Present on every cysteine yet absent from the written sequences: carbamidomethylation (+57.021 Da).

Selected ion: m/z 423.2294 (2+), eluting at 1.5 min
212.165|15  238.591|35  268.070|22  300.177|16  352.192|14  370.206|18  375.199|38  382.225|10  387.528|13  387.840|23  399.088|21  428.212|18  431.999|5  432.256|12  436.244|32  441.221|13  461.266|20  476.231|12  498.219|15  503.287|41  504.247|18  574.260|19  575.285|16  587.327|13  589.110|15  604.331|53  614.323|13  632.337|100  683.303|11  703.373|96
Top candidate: AAAEAERK
Match confidence: confident
Competing matches: -
Calculated mass: 844.4403 Da; Matched intensity: 31%; Bond coverage: 3 of 7; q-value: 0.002; Protein: site-specific DNA-methyltransferase (adenine-specific) (CCNA_00869, A0A0H3C6H9); Protein's organism: Caulobacter vibrioides; Neutral mass: 844.444 Da; Residues the ladder does not order: E4-A5, E6-K8
Fragment annotation: y5 at 632.34, y6 at 703.37, y6²⁺ at 352.19, y5-H2O at 614.32, y3 at 432.26

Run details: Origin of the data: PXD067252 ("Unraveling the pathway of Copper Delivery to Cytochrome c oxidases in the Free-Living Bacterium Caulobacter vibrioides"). Material from Caulobacter vibrioides NA1000 was analysed. Conditions of this sample: strain: NA1000; material: whole cells. The enzyme used for digestion was trypsin. Data were collected on timsTOF Pro.